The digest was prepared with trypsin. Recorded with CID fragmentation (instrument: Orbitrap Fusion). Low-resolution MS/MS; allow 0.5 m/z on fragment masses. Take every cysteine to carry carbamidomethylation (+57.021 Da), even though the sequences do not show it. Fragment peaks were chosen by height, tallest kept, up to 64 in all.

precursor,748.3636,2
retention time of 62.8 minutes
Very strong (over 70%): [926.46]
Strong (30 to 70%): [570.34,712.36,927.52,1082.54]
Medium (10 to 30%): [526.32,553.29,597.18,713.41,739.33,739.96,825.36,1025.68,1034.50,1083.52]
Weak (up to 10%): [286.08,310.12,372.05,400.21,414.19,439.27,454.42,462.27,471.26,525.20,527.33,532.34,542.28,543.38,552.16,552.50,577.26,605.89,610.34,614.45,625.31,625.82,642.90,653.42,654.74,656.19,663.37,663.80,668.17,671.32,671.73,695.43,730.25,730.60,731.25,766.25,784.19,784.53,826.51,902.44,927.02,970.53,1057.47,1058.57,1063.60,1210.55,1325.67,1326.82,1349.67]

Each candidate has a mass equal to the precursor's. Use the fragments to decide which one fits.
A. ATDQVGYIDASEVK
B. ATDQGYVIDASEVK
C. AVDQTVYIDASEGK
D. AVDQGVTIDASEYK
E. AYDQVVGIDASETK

AVDQGVTIDASEYK, labeled D. Ion matches (b and y): 4 for A, 4 for B, 10 for C, 22 for D and 3 for E.

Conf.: 0.99
Fragment matches:
b3 286.08
y2 310.12
b4 414.19
y3 439.27
b5 471.26
y4 526.32
y4 13C 527.33
a6 542.28
b6-NH3 553.29
b6 570.34
y5 597.18
y11 2+ 605.89
b7-H2O 653.42
y12 2+ 663.37
b7 671.32
y6 712.36
y6 13C 713.41
p-H2O 2+ 739.33
b8 784.53
y7 825.36
y7 13C 826.51
y8 926.46
b10 970.53
y9 1025.68
b11 1057.47
y10 1082.54
y10 13C 1083.52
y11 1210.55
y12 1325.67
y12 13C 1326.82
b13 1349.67